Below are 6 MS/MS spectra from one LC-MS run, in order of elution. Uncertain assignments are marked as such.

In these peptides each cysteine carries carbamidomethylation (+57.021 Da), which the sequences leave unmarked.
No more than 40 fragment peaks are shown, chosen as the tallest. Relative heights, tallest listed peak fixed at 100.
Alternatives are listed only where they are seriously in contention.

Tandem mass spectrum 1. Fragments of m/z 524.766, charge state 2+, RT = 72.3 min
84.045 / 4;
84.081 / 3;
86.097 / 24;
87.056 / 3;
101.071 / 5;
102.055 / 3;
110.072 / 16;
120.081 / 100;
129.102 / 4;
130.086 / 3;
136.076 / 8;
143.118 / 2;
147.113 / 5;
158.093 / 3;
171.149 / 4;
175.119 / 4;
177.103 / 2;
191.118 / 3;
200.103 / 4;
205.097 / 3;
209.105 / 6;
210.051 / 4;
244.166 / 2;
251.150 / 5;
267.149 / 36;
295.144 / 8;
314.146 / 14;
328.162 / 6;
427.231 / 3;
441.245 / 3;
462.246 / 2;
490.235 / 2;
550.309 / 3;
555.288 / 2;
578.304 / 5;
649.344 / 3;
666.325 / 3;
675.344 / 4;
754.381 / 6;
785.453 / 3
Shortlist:
  FFAQQLHAS (tentative)
Marked peaks:
84.045 / 4 "immonium Q-NH3";
84.081 / 3 "none";
86.097 / 24 "immonium L/I";
87.056 / 3 "none";
101.071 / 5 "immonium Q";
102.055 / 3 "none";
110.072 / 16 "immonium H";
120.081 / 100 "immonium F";
129.102 / 4 "none";
130.086 / 3 "none";
136.076 / 8 "none";
143.118 / 2 "none";
147.113 / 5 "none";
158.093 / 3 "none";
171.149 / 4 "none";
175.119 / 4 "none";
177.103 / 2 "none";
191.118 / 3 "none";
200.103 / 4 "int AQ";
205.097 / 3 "none";
209.105 / 6 "int HA";
210.051 / 4 "none";
244.166 / 2 "none";
251.150 / 5 "int LH";
267.149 / 36 "a2";
295.144 / 8 "b2";
314.146 / 14 "y3";
328.162 / 6 "int AQQ";
427.231 / 3 "y4";
441.245 / 3 "int AQQL";
462.246 / 2 "none";
490.235 / 2 "none";
550.309 / 3 "none";
555.288 / 2 "y5";
578.304 / 5 "none";
649.344 / 3 "none";
666.325 / 3 "y6-NH3";
675.344 / 4 "none";
754.381 / 6 "y7";
785.453 / 3 "none"

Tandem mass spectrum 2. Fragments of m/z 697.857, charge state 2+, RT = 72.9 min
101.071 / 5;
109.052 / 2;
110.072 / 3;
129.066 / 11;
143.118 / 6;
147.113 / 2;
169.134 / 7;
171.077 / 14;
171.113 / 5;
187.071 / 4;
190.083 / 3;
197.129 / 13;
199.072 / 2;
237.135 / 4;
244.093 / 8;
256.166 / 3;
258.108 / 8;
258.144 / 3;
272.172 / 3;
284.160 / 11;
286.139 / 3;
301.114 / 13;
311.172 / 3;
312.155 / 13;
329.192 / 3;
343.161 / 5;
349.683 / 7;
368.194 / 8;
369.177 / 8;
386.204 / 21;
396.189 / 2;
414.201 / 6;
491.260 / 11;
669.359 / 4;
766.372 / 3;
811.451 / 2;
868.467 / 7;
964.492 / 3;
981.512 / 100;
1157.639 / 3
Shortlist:
  GADGLP(+15.99)GLP(+15.99)GAQGPR (leaning)
Marked peaks:
101.071 / 5 "a2";
109.052 / 2 "none";
110.072 / 3 "none";
129.066 / 11 "b2";
143.118 / 6 "int GL-CO";
147.113 / 2 "none";
169.134 / 7 "none";
171.077 / 14 "int P(+15.99)G";
171.113 / 5 "int GL";
187.071 / 4 "int AD";
190.083 / 3 "none";
197.129 / 13 "none";
199.072 / 2 "none";
237.135 / 4 "none";
244.093 / 8 "b3";
256.166 / 3 "none";
258.108 / 8 "none";
258.144 / 3 "none";
272.172 / 3 "y2";
284.160 / 11 "int GLP(+15.99)";
286.139 / 3 "int DGL";
301.114 / 13 "b4";
311.172 / 3 "none";
312.155 / 13 "none";
329.192 / 3 "y3";
343.161 / 5 "none";
349.683 / 7 "y7^2";
368.194 / 8 "none";
369.177 / 8 "none";
386.204 / 21 "a5";
396.189 / 2 "b5-H2O";
414.201 / 6 "b5";
491.260 / 11 "y10^2";
669.359 / 4 "none";
766.372 / 3 "none";
811.451 / 2 "y8";
868.467 / 7 "y9";
964.492 / 3 "y10-NH3";
981.512 / 100 "y10";
1157.639 / 3 "none"

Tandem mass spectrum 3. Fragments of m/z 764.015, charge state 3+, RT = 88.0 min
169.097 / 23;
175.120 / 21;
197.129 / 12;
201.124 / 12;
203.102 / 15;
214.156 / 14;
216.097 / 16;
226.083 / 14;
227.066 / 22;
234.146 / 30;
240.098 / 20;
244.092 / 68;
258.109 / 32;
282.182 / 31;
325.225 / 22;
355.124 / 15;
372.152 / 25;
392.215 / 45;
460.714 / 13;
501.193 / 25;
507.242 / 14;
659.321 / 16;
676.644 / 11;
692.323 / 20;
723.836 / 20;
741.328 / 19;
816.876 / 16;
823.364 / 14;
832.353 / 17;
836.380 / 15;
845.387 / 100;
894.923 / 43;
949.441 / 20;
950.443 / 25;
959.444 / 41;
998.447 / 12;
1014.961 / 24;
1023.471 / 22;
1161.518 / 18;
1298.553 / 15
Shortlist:
  DQQEVGWERPDWAGQDGTSK as its M+1 isotope (confident)
Theoretical neutral mass: 2288.0094 Da; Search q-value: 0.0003; Order not fixed by the main ion series: D1-Q2, E8-R9, P10-D11, W12-A13, G14-Q15, G17-T18, S19-K20
Marked peaks:
169.097 / 23 "none";
175.120 / 21 "none";
197.129 / 12 "none";
201.124 / 12 "none";
203.102 / 15 "none";
214.156 / 14 "none";
216.097 / 16 "a2";
226.083 / 14 "b2-H2O";
227.066 / 22 "b2-NH3";
234.146 / 30 "y2";
240.098 / 20 "int QE-H2O";
244.092 / 68 "b2";
258.109 / 32 "int QE";
282.182 / 31 "none";
325.225 / 22 "none";
355.124 / 15 "b3-NH3";
372.152 / 25 "b3";
392.215 / 45 "y4";
460.714 / 13 "none";
501.193 / 25 "b4";
507.242 / 14 "y5";
659.321 / 16 "none";
676.644 / 11 "none";
692.323 / 20 "y7";
723.836 / 20 "y13^2";
741.328 / 19 "none";
816.876 / 16 "y14^2";
823.364 / 14 "none";
832.353 / 17 "none";
836.380 / 15 "y15-H2O^2";
845.387 / 100 "y15^2";
894.923 / 43 "y16^2";
949.441 / 20 "y9";
950.443 / 25 "y17-H2O^2";
959.444 / 41 "y17^2";
998.447 / 12 "none";
1014.961 / 24 "y18-NH3^2";
1023.471 / 22 "y18^2";
1161.518 / 18 "y11";
1298.553 / 15 "none"

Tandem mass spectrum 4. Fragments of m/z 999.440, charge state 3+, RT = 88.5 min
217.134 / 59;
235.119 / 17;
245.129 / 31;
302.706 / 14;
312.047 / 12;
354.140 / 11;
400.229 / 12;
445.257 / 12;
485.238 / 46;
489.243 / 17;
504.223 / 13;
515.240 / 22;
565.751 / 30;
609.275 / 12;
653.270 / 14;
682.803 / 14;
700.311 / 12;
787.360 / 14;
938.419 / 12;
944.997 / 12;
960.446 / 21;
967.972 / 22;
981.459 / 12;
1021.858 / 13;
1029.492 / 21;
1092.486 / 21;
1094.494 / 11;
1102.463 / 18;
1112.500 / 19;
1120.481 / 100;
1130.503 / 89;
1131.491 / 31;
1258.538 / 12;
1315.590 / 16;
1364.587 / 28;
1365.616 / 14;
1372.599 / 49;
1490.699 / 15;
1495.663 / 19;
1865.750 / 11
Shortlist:
  HPPITEGGGGGCPFMQGGGAP(+15.99)TESSQHSEL as its M+1 isotope (fairly confident)
Theoretical neutral mass: 2994.2872 Da; Order not fixed by the main ion series: H1-P2, P3-I4, T5-G11, G19-A20, P21-E23, S24-Q26, H27-L30
Marked peaks:
217.134 / 59 "int PF-CO";
235.119 / 17 "b2";
245.129 / 31 "int PF";
302.706 / 14 "none";
312.047 / 12 "none";
354.140 / 11 "int HSE";
400.229 / 12 "none";
445.257 / 12 "b4";
485.238 / 46 "y4";
489.243 / 17 "none";
504.223 / 13 "none";
515.240 / 22 "none";
565.751 / 30 "y10^2";
609.275 / 12 "b13^2";
653.270 / 14 "none";
682.803 / 14 "b14^2";
700.311 / 12 "none";
787.360 / 14 "y7";
938.419 / 12 "y18^2";
944.997 / 12 "none";
960.446 / 21 "b11";
967.972 / 22 "none";
981.459 / 12 "none";
1021.858 / 13 "none";
1029.492 / 21 "none";
1092.486 / 21 "a12";
1094.494 / 11 "none";
1102.463 / 18 "b12-H2O";
1112.500 / 19 "y10-H2O";
1120.481 / 100 "b12";
1130.503 / 89 "y10";
1131.491 / 31 "none";
1258.538 / 12 "y12";
1315.590 / 16 "y13";
1364.587 / 28 "b14";
1365.616 / 14 "none";
1372.599 / 49 "y14";
1490.699 / 15 "none";
1495.663 / 19 "b15";
1865.750 / 11 "none"

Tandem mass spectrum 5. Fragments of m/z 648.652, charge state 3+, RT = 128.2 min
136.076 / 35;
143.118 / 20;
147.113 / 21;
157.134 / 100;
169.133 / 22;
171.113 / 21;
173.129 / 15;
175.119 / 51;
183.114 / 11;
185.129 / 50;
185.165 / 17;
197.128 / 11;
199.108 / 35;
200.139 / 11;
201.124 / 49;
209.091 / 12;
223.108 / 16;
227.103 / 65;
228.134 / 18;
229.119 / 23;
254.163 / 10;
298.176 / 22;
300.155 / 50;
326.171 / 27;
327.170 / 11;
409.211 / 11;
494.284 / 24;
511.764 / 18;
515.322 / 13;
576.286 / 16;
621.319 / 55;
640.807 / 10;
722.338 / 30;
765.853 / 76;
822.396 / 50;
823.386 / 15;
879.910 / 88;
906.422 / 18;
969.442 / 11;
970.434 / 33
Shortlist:
  ALDISYEEVWQDYRR as its M+1 isotope (confident)
Theoretical neutral mass: 1941.9221 Da; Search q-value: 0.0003; Order not fixed by the main ion series: A1-L2, V9-D12, Y13-R14
Marked peaks:
136.076 / 35 "immonium Y";
143.118 / 20 "none";
147.113 / 21 "none";
157.134 / 100 "a2";
169.133 / 22 "none";
171.113 / 21 "none";
173.129 / 15 "int IS-CO";
175.119 / 51 "y1";
183.114 / 11 "int IS-H2O";
185.129 / 50 "b2";
185.165 / 17 "none";
197.128 / 11 "none";
199.108 / 35 "none";
200.139 / 11 "none";
201.124 / 49 "int IS";
209.091 / 12 "none";
223.108 / 16 "none";
227.103 / 65 "none";
228.134 / 18 "none";
229.119 / 23 "int LD";
254.163 / 10 "none";
298.176 / 22 "none";
300.155 / 50 "b3";
326.171 / 27 "none";
327.170 / 11 "none";
409.211 / 11 "none";
494.284 / 24 "y3";
511.764 / 18 "y7^2";
515.322 / 13 "none";
576.286 / 16 "y8^2";
621.319 / 55 "none";
640.807 / 10 "y9^2";
722.338 / 30 "y10^2";
765.853 / 76 "y11^2";
822.396 / 50 "y12^2";
823.386 / 15 "none";
879.910 / 88 "y13^2";
906.422 / 18 "y6-NH3";
969.442 / 11 "none";
970.434 / 33 "none"

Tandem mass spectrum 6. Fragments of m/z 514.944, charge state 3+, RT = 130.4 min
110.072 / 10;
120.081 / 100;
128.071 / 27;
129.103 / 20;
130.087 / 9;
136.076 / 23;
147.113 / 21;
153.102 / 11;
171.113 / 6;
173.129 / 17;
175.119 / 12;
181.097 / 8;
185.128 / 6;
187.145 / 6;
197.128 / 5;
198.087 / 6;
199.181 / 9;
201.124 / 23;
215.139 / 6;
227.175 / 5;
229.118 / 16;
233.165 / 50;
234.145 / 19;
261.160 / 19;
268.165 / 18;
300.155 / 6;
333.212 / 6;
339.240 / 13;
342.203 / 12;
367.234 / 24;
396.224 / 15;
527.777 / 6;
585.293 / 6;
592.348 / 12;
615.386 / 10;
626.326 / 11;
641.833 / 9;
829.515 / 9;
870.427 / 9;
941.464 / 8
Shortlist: not identified

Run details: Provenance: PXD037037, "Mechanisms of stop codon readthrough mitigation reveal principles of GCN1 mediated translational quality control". The study's record names Caenorhabditis elegans and Homo sapiens. Digested with trypsin. The fragmentation method was HCD, and the measurements were made on Q Exactive HF.